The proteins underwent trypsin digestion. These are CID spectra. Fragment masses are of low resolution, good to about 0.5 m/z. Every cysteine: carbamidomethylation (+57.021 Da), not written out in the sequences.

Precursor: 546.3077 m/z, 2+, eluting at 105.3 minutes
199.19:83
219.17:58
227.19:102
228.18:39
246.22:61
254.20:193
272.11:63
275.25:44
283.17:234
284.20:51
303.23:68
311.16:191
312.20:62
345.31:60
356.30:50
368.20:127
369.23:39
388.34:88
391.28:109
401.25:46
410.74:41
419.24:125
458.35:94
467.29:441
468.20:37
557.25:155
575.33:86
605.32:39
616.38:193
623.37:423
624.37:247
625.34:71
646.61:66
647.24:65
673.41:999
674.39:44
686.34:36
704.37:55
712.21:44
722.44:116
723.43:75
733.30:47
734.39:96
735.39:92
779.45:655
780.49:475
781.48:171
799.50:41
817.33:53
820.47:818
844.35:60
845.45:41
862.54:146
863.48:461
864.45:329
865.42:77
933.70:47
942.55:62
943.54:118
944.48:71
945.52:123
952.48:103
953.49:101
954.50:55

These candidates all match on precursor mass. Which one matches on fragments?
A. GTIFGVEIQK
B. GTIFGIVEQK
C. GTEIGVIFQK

Result: A, GTIFGVEIQK. b and y ions with a match: 14 for A, 11 for B and 8 for C.

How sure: confident
Ion assignments:
275.25: y(2)
388.34: y(3)
616.38: y(5)
673.41: y(6)
820.47: y(7)
410.74: y(7)++
933.70: y(8)
467.29: y(8)++
272.11: b(3)
419.24: b(4)
575.33: b(6)
704.37: b(7)
817.33: b(8)
945.52: b(9)
254.20: b(3)-H2O
401.25: b(4)-H2O
557.25: b(6)-H2O
686.34: b(7)-H2O
799.50: b(8)-H2O
391.28: a(4)
458.35: y(8)-H2O++ or b(5)-H2O
674.39: y(6) isotope